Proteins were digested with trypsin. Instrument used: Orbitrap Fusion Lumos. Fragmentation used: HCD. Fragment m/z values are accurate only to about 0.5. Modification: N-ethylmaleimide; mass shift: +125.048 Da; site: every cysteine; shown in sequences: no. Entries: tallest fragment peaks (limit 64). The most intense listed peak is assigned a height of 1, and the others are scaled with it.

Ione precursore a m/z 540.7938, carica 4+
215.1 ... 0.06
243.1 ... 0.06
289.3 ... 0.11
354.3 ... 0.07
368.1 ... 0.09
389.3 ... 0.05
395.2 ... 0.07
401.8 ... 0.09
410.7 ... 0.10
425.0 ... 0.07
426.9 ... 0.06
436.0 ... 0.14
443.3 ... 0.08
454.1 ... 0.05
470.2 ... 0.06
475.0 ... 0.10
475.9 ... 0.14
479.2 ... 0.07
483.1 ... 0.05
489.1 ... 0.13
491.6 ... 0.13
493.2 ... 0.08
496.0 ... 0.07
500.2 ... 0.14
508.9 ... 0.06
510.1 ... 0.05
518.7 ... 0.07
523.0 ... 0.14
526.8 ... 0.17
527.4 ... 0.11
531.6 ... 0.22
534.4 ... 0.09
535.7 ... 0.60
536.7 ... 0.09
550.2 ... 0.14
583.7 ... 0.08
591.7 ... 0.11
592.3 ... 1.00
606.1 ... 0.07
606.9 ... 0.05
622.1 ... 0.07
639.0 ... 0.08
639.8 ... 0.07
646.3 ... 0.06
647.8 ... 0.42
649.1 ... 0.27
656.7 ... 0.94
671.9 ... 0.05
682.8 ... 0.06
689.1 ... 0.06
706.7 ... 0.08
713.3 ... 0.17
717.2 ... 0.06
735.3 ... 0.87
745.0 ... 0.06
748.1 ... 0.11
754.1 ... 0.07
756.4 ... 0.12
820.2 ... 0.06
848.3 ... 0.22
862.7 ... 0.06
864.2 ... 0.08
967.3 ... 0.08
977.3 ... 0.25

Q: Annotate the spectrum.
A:
436.0,y4
550.2,y5
649.1,y6
748.1,y7
443.3,y8^2
500.2,y9^2
535.7,y10^2
592.3,y11^2
656.7,y12^2
713.3,y13^2
475.9,y13^3
967.3,y17^2
493.2,b4
606.1,b5
735.3,b6
368.1,b6^2
848.3,b7
977.3,b8
489.1,b8^2
706.7,b12^2
756.4,b13^2
862.7,b15^2
647.8,y12-H2O^2
475.0,b4-H2O
717.2,b6-H2O

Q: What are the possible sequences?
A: LLHELEIEIANHVVNFGGR (prob. 0.99)

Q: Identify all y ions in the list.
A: y4, y5, y6, y7, y8, y9, y10, y11, y12, y13 and y17.

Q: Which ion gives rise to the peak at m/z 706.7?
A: mz=706.7; ion=b12^2; description=the first 12 residues (LLHELEIEIANH), charge 2+